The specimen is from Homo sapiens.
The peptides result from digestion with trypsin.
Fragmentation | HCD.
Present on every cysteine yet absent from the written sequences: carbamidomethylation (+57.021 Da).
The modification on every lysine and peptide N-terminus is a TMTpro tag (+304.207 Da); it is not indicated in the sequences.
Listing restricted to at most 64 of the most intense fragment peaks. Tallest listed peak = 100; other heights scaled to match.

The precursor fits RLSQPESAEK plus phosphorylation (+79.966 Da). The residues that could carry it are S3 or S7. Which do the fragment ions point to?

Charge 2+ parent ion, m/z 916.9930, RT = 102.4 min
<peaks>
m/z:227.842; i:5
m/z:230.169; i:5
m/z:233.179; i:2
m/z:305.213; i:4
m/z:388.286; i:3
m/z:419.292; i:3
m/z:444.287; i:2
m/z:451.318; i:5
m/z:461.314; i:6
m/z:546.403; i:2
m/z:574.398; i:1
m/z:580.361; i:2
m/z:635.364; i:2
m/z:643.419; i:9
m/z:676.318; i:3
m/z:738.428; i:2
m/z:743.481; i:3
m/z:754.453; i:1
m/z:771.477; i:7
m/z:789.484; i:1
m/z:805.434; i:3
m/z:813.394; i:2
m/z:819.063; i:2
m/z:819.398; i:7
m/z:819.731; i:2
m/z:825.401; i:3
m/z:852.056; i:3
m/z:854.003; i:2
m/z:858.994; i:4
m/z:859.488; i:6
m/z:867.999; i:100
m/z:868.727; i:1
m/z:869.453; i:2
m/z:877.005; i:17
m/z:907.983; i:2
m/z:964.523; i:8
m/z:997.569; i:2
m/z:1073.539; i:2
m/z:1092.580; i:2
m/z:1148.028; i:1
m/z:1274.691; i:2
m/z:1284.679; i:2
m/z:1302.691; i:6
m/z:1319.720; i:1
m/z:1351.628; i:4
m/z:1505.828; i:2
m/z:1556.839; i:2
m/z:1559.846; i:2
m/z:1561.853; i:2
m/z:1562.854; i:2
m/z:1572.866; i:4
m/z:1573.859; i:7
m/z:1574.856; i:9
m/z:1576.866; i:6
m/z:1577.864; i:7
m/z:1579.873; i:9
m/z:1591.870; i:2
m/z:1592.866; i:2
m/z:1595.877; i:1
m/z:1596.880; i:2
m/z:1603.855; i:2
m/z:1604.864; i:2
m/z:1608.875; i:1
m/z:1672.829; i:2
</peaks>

The modification resides on S3; written in full, RLS[Phospho]QPESAEK. There is a fit between y4+ at 738.428, y6+ at 964.523 and y7+ at 1092.580 and S3, and none between y4+ at 738.428, y6+ at 964.523 and y7+ at 1092.580 and S7.

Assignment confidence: confident, 99%
Peak assignments:
868.00  precursor-H3PO4++
643.42  b3-H3PO4+
964.52  y6+
771.48  b4-H3PO4+
461.31  b1+
451.32  y1+
305.21  intact tag
1284.68  b9-H3PO4+
546.40  a2+
738.43  y4+
907.98  precursor-H2O++
580.36  y2+
997.57  b6-H3PO4+
1092.58  y7+
1274.69  y9-H3PO4+
869.45  b4+
574.40  b2+